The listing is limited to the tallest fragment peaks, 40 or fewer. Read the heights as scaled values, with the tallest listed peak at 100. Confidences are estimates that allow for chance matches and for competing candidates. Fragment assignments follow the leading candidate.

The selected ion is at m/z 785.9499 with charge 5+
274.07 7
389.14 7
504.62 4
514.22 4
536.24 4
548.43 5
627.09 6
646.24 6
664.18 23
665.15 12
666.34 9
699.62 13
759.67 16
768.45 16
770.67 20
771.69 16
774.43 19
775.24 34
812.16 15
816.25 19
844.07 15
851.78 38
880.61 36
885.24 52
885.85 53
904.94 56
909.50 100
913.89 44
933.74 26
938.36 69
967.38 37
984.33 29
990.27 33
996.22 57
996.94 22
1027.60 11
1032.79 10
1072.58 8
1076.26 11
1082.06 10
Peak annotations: 851.78 y21+++, 885.85 y22+++ +T, 909.50 y23+++ +A, 938.36 y24+++ +S, 967.38 y25+++ +S, 996.22 y26+++ +S, 274.07 b2 +SW, 389.14 b3 +D, 536.24 b4 +F, 664.18 b6 +GA, 904.94 b17++, 1072.58 y9-NH3, 646.24 b6-H2O, 665.15 b6 isotope
Peptide matches:
1. SWDFGAFQSSSATDSSM[Oxidation]EEIFQHLMAYHQEASKR isolated at M+1 [0.70]
2. something unlisted [0.30]

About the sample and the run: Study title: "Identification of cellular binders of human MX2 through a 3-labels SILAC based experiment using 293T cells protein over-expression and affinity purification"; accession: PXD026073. Source species: Homo sapiens. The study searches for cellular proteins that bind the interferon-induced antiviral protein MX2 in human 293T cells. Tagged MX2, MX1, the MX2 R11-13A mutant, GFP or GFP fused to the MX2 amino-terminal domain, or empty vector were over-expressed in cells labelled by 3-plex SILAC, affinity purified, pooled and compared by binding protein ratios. Protease: trypsin. Instrument for these spectra: LTQ Orbitrap Velos. Fragment tolerance: 0.5 m/z.